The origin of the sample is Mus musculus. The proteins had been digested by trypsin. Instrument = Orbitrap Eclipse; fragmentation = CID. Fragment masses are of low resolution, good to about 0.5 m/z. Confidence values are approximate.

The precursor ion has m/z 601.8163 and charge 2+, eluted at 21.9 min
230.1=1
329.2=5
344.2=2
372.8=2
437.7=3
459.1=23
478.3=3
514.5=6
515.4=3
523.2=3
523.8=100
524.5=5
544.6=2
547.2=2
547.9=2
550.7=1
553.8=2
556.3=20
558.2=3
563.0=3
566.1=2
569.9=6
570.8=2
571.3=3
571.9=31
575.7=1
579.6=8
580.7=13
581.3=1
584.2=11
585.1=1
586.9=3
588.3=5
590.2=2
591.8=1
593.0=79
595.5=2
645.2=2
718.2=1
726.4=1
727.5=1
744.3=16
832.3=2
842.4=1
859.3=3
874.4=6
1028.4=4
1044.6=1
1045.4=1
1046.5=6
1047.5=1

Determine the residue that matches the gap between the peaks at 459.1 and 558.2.
The residue matching the gap of 99.1 is valine (V), residue mass 99.1.

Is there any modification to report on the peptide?
Yes. Modification list: a TMT 6/10/11-plex tag on the N-terminus and carbamidomethylation on C4.

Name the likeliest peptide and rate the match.
[TMT6plex]-NDVC[Carbamidomethyl]RPGR
Assignment confidence: near certain, 99%

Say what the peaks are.
329.2 y3; 744.3 y6; 372.8 y6^2; 859.3 y7; 344.2 b1; 459.1 b2; 558.2 b3; 874.4 b5; 437.7 b5^2; 1028.4 b7; 593.0 parent-H2O^2

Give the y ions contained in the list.
y3, y6 and y7.

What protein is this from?
Sodium/potassium-transporting ATPase subunit beta-2 (Atp1b2, P14231), residues 126 to 133.

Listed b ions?
b1, b2, b3, b5 and b7.

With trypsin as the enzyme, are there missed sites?
None.